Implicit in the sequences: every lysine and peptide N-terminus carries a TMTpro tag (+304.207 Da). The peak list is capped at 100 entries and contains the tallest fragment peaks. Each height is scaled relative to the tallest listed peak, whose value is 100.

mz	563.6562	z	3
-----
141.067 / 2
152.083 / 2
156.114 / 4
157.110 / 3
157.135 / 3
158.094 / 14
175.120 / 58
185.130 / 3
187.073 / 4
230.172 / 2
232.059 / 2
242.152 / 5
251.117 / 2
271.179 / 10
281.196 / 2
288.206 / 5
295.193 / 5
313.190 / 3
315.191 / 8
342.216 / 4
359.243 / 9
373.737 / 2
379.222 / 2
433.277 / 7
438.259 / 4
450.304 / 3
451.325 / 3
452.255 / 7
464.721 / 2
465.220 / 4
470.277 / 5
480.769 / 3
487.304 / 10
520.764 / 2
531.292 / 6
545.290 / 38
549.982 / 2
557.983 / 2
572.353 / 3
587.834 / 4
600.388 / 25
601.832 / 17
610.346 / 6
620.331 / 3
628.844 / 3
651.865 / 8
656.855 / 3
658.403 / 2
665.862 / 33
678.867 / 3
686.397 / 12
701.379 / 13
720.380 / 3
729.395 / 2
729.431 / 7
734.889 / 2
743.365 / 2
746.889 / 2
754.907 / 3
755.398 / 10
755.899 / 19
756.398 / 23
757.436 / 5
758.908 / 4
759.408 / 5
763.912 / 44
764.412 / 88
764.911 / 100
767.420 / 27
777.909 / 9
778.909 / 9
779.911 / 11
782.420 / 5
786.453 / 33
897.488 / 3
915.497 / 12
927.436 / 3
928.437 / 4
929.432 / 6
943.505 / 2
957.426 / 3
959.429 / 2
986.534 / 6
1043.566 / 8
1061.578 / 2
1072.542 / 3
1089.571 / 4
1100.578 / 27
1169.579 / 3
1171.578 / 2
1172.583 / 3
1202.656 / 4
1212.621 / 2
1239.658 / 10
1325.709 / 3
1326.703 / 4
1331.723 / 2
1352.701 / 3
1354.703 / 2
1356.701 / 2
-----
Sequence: QRGGAEGELQALR
Confidence: 0.99
Other contenders: none
Modifications: only the fixed ones
Calculated mass: 1687.9290 Da
Explained intensity: 48%
Cleavages seen: 12 of 12
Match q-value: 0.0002
Taxon: Mus musculus
Order not shown by the fragments: none
Labelled peaks: 157.11 y1-H2O | 157.14 internal AL-CO | 158.09 y1-NH3 | 175.12 y1 | 185.13 internal AL | 187.07 internal EG | 242.15 internal LQ | 271.18 y2-NH3 | 288.21 y2 | 295.19 b2++ | 313.19 internal LQA | 315.19 b3-NH3++ | 342.22 y3-NH3 | 359.24 y3 | 379.22 b5-NH3++ | 433.28 b1 | 452.26 b6++ | 470.28 y4-NH3 | 480.77 b7++ | 487.30 y4 | 545.29 b8++ | 557.98 p-NH3+++ | 572.35 b2-NH3 | 600.39 y5 | 601.83 b9++ | 620.33 y12-NH3++ | 628.84 y12++ | 656.86 b10-H2O++ | 665.86 b10++ | 686.40 b4-NH3 | 701.38 b11++ | 729.43 y6 | 757.44 b5-NH3 | 786.45 y7 | 897.49 y8-H2O | 915.50 y8 | 943.51 b7-NH3 | 986.53 y9 | 1043.57 y10 | 1061.58 a8 | 1072.54 b8-NH3 | 1089.57 b8 | 1100.58 y11 | 1202.66 b9 | 1239.66 y12-NH3

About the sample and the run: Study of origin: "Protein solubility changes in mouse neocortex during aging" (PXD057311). Organism: Mus musculus. Conditions of this sample: run type: fraction series; material: neocortex; fraction: basic pH fraction 42. Digestion enzyme: trypsin. The peptide ions were fragmented by HCD; the mass spectrometer was Orbitrap Exploris 480.